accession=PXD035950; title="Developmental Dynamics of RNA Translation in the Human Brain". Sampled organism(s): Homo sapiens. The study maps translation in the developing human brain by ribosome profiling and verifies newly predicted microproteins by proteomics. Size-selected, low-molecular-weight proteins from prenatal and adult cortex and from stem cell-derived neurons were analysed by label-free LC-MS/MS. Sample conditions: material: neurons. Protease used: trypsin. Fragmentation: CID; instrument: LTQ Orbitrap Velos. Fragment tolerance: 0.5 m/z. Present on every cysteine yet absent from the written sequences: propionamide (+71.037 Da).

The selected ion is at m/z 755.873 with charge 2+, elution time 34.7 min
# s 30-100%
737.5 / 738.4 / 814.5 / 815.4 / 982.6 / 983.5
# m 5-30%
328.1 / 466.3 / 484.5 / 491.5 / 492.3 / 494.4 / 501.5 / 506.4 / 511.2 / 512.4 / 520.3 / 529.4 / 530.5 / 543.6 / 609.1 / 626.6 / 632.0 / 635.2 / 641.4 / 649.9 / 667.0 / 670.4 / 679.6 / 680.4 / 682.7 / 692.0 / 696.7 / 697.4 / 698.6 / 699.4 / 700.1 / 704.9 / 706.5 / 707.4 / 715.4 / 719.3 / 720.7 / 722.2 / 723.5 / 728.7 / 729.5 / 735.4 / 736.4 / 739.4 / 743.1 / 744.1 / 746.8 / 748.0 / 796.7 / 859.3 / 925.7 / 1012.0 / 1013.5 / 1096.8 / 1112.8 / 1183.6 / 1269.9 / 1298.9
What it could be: {"LVDSNPAPPESQEK": "99%"}
Modifications: none; Theoretical neutral mass: 1509.7311 Da; Bonds covered: 5 of 13; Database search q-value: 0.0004; Protein: Cytochrome c oxidase copper chaperone (COX17, Q14061); Position in protein: 4-17; Cleavage: one end was not made by the enzyme
Fragment ions: 491.5 [y4] | 814.5 [y7 +PPE] | 982.6 [y9 +PA] | 1183.6 [y11 +SN] | 649.9 [y12^2 +D] | 328.1 [b3 +LVD] | 529.4 [b5 +SN] | 697.4 [b7 +PA] | 511.2 [b5-H2O] | 512.4 [b5-NH3] | 680.4 [b7-NH3] | 501.5 [a5] | 746.8 [precursor-H2O^2] | 530.5 [b5 iso1] | 815.4 [y7 iso1] | 983.5 [y9 iso1]